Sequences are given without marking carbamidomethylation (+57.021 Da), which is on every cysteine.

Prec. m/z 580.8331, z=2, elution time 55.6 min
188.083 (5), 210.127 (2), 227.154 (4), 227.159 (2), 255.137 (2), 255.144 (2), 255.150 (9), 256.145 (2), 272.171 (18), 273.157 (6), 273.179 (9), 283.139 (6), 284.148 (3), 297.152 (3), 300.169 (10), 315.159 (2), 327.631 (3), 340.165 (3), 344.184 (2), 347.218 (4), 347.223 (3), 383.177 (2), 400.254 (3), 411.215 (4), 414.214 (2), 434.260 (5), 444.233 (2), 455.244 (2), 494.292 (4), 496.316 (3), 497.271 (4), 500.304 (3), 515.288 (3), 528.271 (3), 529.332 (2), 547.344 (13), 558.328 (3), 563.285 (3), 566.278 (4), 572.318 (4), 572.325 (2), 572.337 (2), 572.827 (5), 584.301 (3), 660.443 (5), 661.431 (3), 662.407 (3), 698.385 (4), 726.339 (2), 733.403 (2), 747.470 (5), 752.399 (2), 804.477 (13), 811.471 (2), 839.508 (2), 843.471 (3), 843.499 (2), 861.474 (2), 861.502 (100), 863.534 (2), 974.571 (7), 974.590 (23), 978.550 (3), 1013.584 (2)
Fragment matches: y3 = 347.223, y4 = 434.260, y5 = 547.344, y7 = 747.470, y8 = 804.477, y9 = 861.502, y10 = 974.590, b2 = 300.169, b4 = 414.214, y5-H2O = 529.332, y9-H2O = 843.499, a2 = 272.171, p-NH3++ = 572.325
Leading candidate: WIGGSILSSLK
Reliability: confident, 99%
PTMs: none
Intensity explained: 53%
Backbone bonds with an ion: 7 of 10
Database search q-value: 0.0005
Protein: Actin, cytoplasmic 2 (NEF87_003313, A0ABY6HUK8)
Position in protein: 343-353
Taxon: Candidatus Lokiarchaeum
Residues whose order the peaks leave open: S5-I6, S9-K11

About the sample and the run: Sample species: Candidatus Lokiarchaeum ossiferum. Sample details: material: formaldehyde-crosslinked cell lysate; treatment: anti-Lokiactin antibody pull-down; extract: immunoprecipitation, on-bead digest. The proteins underwent trypsin digestion. MS/MS acquired on timsTOF HT.